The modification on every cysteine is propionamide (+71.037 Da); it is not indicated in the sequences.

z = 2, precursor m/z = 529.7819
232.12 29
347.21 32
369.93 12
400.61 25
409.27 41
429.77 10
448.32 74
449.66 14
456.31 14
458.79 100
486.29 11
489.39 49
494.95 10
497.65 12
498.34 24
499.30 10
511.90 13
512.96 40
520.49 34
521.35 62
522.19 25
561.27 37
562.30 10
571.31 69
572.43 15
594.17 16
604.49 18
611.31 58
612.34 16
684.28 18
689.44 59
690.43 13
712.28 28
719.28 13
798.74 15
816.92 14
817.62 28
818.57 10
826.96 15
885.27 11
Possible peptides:
  AAVQQITDGR: 99%
Mods: none
Precursor mass error: -2.2 ppm
Matched intensity: 55%
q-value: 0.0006
Protein match: Peptidoglycan-associated lipoprotein (pal, A0ABQ0E8Z8)
Residues: 40-49
Observed mass: 1057.549 Da
Fragment assignments: y2 = 232.12 | y3 = 347.21 | y4 = 448.32 | y5 = 561.27 | y6 = 689.44 | y7 = 817.62 | y7++ = 409.27 | y8++ = 458.79 | b5 = 498.34 | b6 = 611.31 | b7 = 712.28 | precursor-H2O++ = 520.49 | b5 iso1 = 499.30 | y5 iso1 = 562.30 | b6 iso1 = 612.34 | y6 iso1 = 690.43 | y7 iso1 = 818.57

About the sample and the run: The sample was taken from Desulfovibrio falkowii. Sample details: strain: G11 (DSM 7057); material: cells; medium: heterotrophic (acetate/H2/CO2/sulphate); time: late exponential phase. The digestion used trypsin. Setup: LTQ Orbitrap, CID. The fragment scans are low resolution (about ±0.5 m/z).